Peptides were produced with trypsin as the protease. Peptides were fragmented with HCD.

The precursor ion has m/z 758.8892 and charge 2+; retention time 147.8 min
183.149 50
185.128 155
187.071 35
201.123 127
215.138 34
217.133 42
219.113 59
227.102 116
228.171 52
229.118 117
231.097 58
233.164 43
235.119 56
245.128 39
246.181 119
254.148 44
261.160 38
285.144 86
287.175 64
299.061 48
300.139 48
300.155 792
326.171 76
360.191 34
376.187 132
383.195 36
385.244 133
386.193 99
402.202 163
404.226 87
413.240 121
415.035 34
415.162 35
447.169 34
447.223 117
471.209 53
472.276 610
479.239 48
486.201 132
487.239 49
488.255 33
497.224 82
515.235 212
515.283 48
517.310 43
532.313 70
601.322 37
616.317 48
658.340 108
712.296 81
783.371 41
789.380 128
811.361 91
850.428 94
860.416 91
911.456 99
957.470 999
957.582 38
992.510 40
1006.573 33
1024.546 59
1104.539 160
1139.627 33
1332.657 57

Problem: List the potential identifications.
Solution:
1) ALDLFPAMGEPEVK, 99%

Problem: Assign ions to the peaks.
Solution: 185.128 [b2]; 187.071 [GE internal]; 201.123 [LD-CO internal]; 217.133 [FP-CO internal]; 227.102 [EP internal]; 228.171 [y2-H2O]; 229.118 [LD internal]; 233.164 [LF-CO internal]; 245.128 [FP internal]; 246.181 [y2]; 261.160 [LF internal]; 300.139 [PAM internal]; 300.155 [b3]; 326.171 [PEV internal]; 376.187 [DLF internal]; 385.244 [a4]; 386.193 [y7-H2O++]; 413.240 [b4]; 415.162 [MGEP internal]; 472.276 [y4]; 479.239 [y9++]; 486.201 [PAMGE internal]; 601.322 [y5]; 658.340 [y6]; 789.380 [y7]; 860.416 [y8]; 957.470 [y9]; 1104.539 [y10]; 1332.657 [y12]

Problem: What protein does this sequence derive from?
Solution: Probable glycine dehydrogenase (decarboxylating) subunit 1 (gcvPA, Q8KC05), residues 39 to 52.